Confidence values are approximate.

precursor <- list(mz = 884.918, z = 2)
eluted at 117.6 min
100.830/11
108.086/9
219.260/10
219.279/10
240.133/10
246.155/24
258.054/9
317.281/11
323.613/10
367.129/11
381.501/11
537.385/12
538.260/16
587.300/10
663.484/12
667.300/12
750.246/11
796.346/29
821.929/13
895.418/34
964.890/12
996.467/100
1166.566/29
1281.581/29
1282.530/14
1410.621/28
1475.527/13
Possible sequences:
1) LSGTEDGITVEEYEAR - confident, 99%
Modified residues: none; Molecular formula: C74H117N19O31; Theoretical neutral mass: 1767.8163 Da; Bond coverage: 9 of 15; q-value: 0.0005; Source protein: L-threonate dehydrogenase (LOC112275917, A0A2K1IJ05); Location: 1254-1269; Stretches of unproven order: L1-T4, G7-I8, Y13-E14, A15-R16
Peaks accounted for:
240.133	b3-H2O
246.155	y2
538.260	y4
667.300	y5
796.346	y6
895.418	y7
996.467	y8
1166.566	y10
1281.581	y11
1410.621	y12

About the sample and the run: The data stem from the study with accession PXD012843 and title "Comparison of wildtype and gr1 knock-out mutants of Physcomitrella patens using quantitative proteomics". This sample is of Physcomitrium patens origin. Sample details: material: protonema; treatment: low light; mixed genotypes: wild type background (plastid roGFP2 sensor line) and gr1 knockout. Digestion of the proteins employed trypsin. Instrument: Q Exactive, HCD.